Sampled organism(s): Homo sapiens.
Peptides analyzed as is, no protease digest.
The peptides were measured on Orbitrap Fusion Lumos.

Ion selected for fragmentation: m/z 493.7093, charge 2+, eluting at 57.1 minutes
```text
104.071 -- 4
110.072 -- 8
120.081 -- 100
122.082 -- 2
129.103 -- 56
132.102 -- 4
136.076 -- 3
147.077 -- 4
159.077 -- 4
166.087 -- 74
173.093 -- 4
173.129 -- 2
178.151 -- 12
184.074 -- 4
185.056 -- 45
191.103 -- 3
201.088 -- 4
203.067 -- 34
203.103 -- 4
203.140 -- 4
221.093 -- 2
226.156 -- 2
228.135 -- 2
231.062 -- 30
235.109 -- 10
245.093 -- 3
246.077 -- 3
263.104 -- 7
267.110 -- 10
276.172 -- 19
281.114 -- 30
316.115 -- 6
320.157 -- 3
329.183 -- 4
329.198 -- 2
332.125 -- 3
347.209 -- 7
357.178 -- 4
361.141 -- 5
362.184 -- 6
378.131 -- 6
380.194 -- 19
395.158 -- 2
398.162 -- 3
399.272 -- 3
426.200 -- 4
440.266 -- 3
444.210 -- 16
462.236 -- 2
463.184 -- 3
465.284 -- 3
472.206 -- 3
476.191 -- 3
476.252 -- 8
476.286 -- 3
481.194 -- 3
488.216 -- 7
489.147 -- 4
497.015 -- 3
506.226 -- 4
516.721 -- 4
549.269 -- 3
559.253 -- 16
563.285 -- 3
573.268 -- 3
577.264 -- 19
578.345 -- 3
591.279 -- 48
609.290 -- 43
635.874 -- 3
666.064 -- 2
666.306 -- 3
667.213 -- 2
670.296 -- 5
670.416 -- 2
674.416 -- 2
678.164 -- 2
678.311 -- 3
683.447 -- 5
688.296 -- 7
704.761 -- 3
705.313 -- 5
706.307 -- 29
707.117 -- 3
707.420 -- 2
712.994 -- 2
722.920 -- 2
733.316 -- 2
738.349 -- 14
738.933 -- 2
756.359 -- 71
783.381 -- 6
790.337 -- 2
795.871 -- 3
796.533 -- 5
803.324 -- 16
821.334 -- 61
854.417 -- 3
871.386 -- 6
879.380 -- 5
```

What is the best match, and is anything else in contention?
DDFKAEDF
Confidence: 0.99

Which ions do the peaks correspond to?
{"120.08": "Imm-F", "166.09": "y1", "173.09": "internal AE-CO", "201.09": "internal AE", "203.07": "a2", "231.06": "b2", "263.10": "y2-H2O", "276.17": "internal FK", "281.11": "y2", "316.12": "internal AED", "329.18": "internal KAE", "347.21": "internal FKA", "378.13": "b3", "444.21": "internal KAED", "462.24": "internal DFKA", "463.18": "y4-H2O", "476.25": "internal FKAE", "481.19": "y4", "488.22": "b4-H2O", "506.23": "b4", "549.27": "a5", "559.25": "b5-H2O", "577.26": "b5", "591.28": "y5-H2O", "609.29": "y5", "678.31": "a6", "688.30": "b6-H2O", "706.31": "b6", "738.35": "y6-H2O", "756.36": "y6", "803.32": "b7-H2O", "821.33": "b7", "871.39": "y7"}

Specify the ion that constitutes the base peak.
Assignment for m/z 120.081: Imm-F, i.e. the immonium ion of phenylalanine.